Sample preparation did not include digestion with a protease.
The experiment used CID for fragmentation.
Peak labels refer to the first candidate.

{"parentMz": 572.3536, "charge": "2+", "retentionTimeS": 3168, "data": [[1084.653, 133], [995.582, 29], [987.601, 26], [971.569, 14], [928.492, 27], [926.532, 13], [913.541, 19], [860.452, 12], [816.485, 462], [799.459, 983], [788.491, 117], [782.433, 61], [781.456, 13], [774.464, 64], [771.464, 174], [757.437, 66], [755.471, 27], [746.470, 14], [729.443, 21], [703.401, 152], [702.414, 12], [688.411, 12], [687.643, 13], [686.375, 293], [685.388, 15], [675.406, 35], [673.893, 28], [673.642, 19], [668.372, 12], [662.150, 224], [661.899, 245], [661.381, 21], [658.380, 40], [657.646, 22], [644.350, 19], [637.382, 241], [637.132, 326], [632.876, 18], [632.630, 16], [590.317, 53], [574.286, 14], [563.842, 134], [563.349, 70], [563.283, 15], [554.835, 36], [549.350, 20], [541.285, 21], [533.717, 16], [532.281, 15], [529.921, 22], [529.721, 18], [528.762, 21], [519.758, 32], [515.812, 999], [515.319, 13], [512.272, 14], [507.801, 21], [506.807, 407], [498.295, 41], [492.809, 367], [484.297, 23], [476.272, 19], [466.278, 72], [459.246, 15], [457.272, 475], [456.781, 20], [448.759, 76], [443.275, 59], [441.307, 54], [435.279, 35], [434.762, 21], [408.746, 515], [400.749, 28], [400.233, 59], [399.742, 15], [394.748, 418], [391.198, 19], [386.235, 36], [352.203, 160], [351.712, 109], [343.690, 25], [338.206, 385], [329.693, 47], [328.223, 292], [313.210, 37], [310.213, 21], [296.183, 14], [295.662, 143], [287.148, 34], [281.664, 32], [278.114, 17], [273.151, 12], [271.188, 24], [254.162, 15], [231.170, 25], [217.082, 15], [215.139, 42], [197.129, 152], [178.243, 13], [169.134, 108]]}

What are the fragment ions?
231.17 (y(2) +VL), 328.22 (y(3) +P), 441.31 (y(4) +I), 987.60 (y(8)), 313.21 (b(2) +RR), 476.27 (b(3) +Y), 590.32 (b(4) +N), 295.66 (b(4)++), 703.40 (b(5) +I), 352.20 (b(5)++), 816.49 (b(6) +I), 408.75 (b(6)++), 913.54 (b(7) +P), 457.27 (b(7)++), 506.81 (b(8)++ +V), 310.21 (y(3)-H2O), 296.18 (b(2)-NH3), 459.25 (b(3)-NH3), 287.15 (b(4)-NH3++), 685.39 (b(5)-H2O), 686.38 (b(5)-NH3), 343.69 (b(5)-NH3++), 799.46 (b(6)-NH3), 399.74 (b(6)-H2O++), 400.23 (b(6)-NH3++), 448.76 (b(7)-NH3++), 995.58 (b(8)-NH3), 498.30 (b(8)-NH3++), 675.41 (a(5)), 788.49 (a(6)), 563.35 (parent-H2O++), 563.84 (parent-NH3++), 169.13 (internal PV-CO), 197.13 (internal PV), 278.11 (internal YN), 391.20 (internal YNI)

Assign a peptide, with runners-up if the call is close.
RRYNIIPVL
Estimated probability: 99%
Runners-up: none in contention